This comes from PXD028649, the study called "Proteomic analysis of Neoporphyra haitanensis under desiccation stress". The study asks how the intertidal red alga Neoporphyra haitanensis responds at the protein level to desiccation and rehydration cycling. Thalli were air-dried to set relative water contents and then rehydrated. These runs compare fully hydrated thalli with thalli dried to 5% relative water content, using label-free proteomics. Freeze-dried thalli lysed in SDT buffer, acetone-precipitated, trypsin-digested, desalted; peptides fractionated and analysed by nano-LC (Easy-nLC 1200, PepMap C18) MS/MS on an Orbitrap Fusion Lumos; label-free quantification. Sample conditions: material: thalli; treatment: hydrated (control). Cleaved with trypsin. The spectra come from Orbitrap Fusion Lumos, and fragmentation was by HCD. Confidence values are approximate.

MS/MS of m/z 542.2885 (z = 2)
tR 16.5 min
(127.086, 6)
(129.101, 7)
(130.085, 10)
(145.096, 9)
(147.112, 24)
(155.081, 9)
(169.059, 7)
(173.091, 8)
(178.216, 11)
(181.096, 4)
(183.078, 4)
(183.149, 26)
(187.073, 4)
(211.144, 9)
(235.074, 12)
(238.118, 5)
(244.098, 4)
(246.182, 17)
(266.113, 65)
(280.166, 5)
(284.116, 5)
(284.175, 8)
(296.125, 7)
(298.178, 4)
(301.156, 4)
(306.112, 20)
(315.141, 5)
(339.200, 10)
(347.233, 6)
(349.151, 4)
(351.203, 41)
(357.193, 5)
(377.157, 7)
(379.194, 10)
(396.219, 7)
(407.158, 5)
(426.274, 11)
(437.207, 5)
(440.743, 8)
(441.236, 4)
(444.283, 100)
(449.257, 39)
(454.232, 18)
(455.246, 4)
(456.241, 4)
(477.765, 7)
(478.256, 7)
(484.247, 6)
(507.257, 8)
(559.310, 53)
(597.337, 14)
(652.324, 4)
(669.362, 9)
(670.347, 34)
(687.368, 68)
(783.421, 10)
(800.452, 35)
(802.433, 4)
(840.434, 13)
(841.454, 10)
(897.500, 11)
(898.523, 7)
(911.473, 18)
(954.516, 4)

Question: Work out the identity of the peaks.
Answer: 147.112 is y1 +K, 246.182 is y2 +V, 347.233 is y3 +T, 444.283 is y4 +P, 559.310 is y5 +D, 687.368 is y6 +Q, 800.452 is y7 +L, 897.500 is y8 +P, 449.257 is y8²⁺, 954.516 is y9 +G, 477.765 is y9²⁺, 187.073 is b2 +EG, 129.101 is y1-H2O, 130.085 is y1-NH3, 426.274 is y4-H2O, 669.362 is y6-H2O, 670.347 is y6-NH3, 783.421 is y7-NH3, 440.743 is y8-NH3²⁺, 169.059 is b2-H2O, 266.113 is b3-H2O, 379.194 is b4-H2O, 507.257 is b5-H2O, 127.086 is int(GP-CO), 155.081 is int(GP), 183.149 is int(PL-CO), 211.144 is int(PL), 280.166 is int(PTV-H2O), 298.178 is int(PTV), 454.232 is int(PLQD)

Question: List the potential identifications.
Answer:
1) EGPLQDPTVK (0.99)

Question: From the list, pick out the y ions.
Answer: y1, y2, y3, y4, y5, y6, y7, y8 and y9.

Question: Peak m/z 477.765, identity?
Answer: The annotation at m/z 477.765 is y9²⁺, which stands for the last 9 residues (GPLQDPTVK), charge 2+.

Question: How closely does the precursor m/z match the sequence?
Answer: m/z calculated: 542.2877. Resulting error: +1.5 ppm.